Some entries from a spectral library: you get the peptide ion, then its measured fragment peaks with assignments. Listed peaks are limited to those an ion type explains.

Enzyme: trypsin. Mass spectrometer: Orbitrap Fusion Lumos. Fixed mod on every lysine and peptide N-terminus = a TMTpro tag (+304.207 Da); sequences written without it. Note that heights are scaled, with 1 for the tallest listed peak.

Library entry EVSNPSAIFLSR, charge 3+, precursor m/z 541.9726
305.213;0.23 <tag ion>
332.197;0.06 <int(AIF)>
375.234;0.14 <y3+>
406.261;0.08 <a1+>
434.257;0.84 <b1+>
445.757;0.10 <y8++>
505.331;0.09 <a2+>
522.303;0.46 <y4+>
533.319;1.00 <b2+>
602.349;0.22 <b3-H2O+>
620.359;0.36 <b3+>
635.385;0.30 <y5+>
706.423;0.49 <y6+>
716.393;0.10 <b4-H2O+>
734.399;0.57 <b4+>
793.452;0.44 <y7+>
872.496;0.08 <y8-H2O+>
873.489;0.05 <y8-NH3+>
890.509;0.33 <y8+>
Confidence: firm, 99%

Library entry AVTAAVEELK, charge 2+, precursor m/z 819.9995
305.215;0.24 <tag ion>
343.197;0.05 <int(VTAA)>
348.256;0.21 <a1+>
376.251;1.00 <b1+>
447.324;0.15 <a2+>
451.320;0.79 <y1+>
475.320;0.80 <b2+>
558.356;0.06 <b3-H2O+>
564.404;0.52 <y2+>
576.368;0.48 <b3+>
619.411;0.03 <a4+>
629.395;0.09 <b4-H2O+>
647.405;0.65 <b4+>
675.437;0.04 <y3-H2O+>
690.447;0.06 <a5+>
693.447;0.41 <y3+>
718.442;0.88 <b5+>
789.513;0.06 <a6+>
804.478;0.06 <y4-H2O+>
810.995;0.16 <p-H2O++>
817.511;0.62 <b6+>
822.489;0.61 <y4+>
921.561;0.32 <y5+>
946.552;0.49 <b7+>
992.593;0.41 <y6+>
1047.599;0.06 <a8+>
1063.632;0.29 <y7+>
1075.594;0.67 <b8+>
1146.674;0.04 <y8-H2O+>
1160.682;0.05 <a9+>
1164.680;0.47 <y8+>
1188.677;0.41 <b9+>
1263.748;0.29 <y9+>
Confidence: firm, 99%